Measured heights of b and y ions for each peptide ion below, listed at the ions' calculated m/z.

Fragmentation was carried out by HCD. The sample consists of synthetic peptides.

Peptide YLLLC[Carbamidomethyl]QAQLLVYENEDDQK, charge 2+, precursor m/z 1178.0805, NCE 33
pico m/z 147.11, int. 5 y1
pico m/z 275.17, int. 19 y2
pico m/z 277.15, int. 100 b2
pico m/z 390.20, int. 7 y3
pico m/z 390.24, int. 61 b3
pico m/z 503.32, int. 12 b4
pico m/z 505.23, int. 19 y4
pico m/z 634.27, int. 17 y5
pico m/z 663.35, int. 2 b5
pico m/z 748.31, int. 41 y6
pico m/z 791.41, int. 7 b6
pico m/z 862.45, int. 10 b7
pico m/z 877.35, int. 39 y7
pico m/z 990.51, int. 15 b8
pico m/z 1040.42, int. 95 y8
pico m/z 1103.59, int. 16 b9
pico m/z 1139.49, int. 50 y9
pico m/z 1216.68, int. 3 b10
pico m/z 1252.57, int. 43 y10
pico m/z 1365.65, int. 19 y11
pico m/z 1493.71, int. 8 y12
pico m/z 1564.75, int. 12 y13

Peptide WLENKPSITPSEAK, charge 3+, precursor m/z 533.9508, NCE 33
pico m/z 147.11, int. 18 y1
pico m/z 218.15, int. 33 y2
pico m/z 266.14, int. 11 y5(2+)
pico m/z 300.17, int. 9 b2
pico m/z 316.67, int. 3 y6(2+)
pico m/z 347.19, int. 4 y3
pico m/z 429.21, int. 3 b3
pico m/z 434.22, int. 9 y4
pico m/z 465.25, int. 13 y9(2+)
pico m/z 529.30, int. 11 y10(2+)
pico m/z 531.28, int. 74 y5
pico m/z 543.26, int. 2 b4
pico m/z 586.32, int. 7 y11(2+)
pico m/z 632.33, int. 33 y6
pico m/z 650.84, int. 18 y12(2+)
pico m/z 691.85, int. 1 b12(2+)
pico m/z 707.38, int. 34 y13(2+)
pico m/z 727.37, int. 2 b13(2+)
pico m/z 745.41, int. 8 y7
pico m/z 832.44, int. 14 y8
pico m/z 855.44, int. 2 b7
pico m/z 929.49, int. 100 y9
pico m/z 968.52, int. 2 b8
pico m/z 1057.59, int. 2 y10
pico m/z 1171.63, int. 1 y11

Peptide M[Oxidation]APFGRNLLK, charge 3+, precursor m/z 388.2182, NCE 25
pico m/z 147.11, int. 17 y1
pico m/z 219.08, int. 9 b2
pico m/z 260.20, int. 3 y2
pico m/z 316.13, int. 1 b3
pico m/z 350.73, int. 3 y6(2+)
pico m/z 373.28, int. 1 y3
pico m/z 395.69, int. 1 b7(2+)
pico m/z 424.26, int. 12 y7(2+)
pico m/z 452.23, int. 1 b8(2+)
pico m/z 472.79, int. 100 y8(2+)
pico m/z 487.32, int. 1 y4
pico m/z 508.31, int. 15 y9(2+)
pico m/z 700.45, int. 4 y6
pico m/z 790.37, int. 1 b7
pico m/z 847.51, int. 4 y7
pico m/z 903.45, int. 1 b8

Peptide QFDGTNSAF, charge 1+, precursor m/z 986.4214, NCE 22
pico m/z 276.13, int. 11 b2
pico m/z 438.20, int. 35 y4
pico m/z 448.18, int. 12 b4
pico m/z 539.25, int. 19 y5
pico m/z 549.23, int. 59 b5
pico m/z 596.27, int. 30 y6
pico m/z 663.27, int. 74 b6
pico m/z 711.29, int. 89 y7
pico m/z 750.31, int. 100 b7

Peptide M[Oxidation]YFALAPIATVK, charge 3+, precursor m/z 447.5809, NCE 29
pico m/z 147.11, int. 41 y1
pico m/z 246.18, int. 24 y2
pico m/z 311.11, int. 29 b2
pico m/z 314.71, int. 100 y6(2+)
pico m/z 418.27, int. 6 y4
pico m/z 458.17, int. 47 b3
pico m/z 529.21, int. 65 b4
pico m/z 628.40, int. 13 y6
pico m/z 642.30, int. 28 b5
pico m/z 713.33, int. 15 b6

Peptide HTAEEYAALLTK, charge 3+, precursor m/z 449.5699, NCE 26
pico m/z 147.11, int. 14 y1
pico m/z 239.11, int. 16 b2
pico m/z 248.16, int. 38 y2
pico m/z 361.24, int. 19 y3
pico m/z 439.19, int. 34 b4
pico m/z 474.33, int. 30 y4
pico m/z 545.37, int. 80 y5
pico m/z 568.24, int. 100 b5
pico m/z 616.40, int. 87 y6
pico m/z 731.30, int. 51 b6
pico m/z 779.47, int. 18 y7

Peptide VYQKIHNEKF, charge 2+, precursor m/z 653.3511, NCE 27
pico m/z 263.14, int. 25 b2
pico m/z 294.18, int. 19 y2
pico m/z 537.27, int. 23 y4
pico m/z 570.81, int. 100 b9(2+)
pico m/z 603.82, int. 56 y9(2+)
pico m/z 674.33, int. 26 y5
pico m/z 787.41, int. 41 y6
pico m/z 915.50, int. 43 y7
pico m/z 1012.52, int. 28 b8
pico m/z 1043.56, int. 21 y8

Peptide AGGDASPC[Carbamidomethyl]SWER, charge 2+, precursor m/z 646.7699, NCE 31
pico m/z 129.07, int. 7 b2
pico m/z 175.12, int. 7 y1
pico m/z 186.09, int. 6 b3
pico m/z 301.11, int. 18 b4
pico m/z 304.16, int. 3 y2
pico m/z 372.15, int. 5 b5
pico m/z 417.68, int. 15 y6(2+)
pico m/z 459.18, int. 4 b6
pico m/z 461.20, int. 3 y7(2+)
pico m/z 490.24, int. 4 y3
pico m/z 577.27, int. 8 y4
pico m/z 737.30, int. 7 y5
pico m/z 834.36, int. 100 y6
pico m/z 921.39, int. 40 y7
pico m/z 992.43, int. 16 y8
pico m/z 1107.45, int. 3 y9
pico m/z 1164.47, int. 3 y10
pico m/z 1221.50, int. 2 y11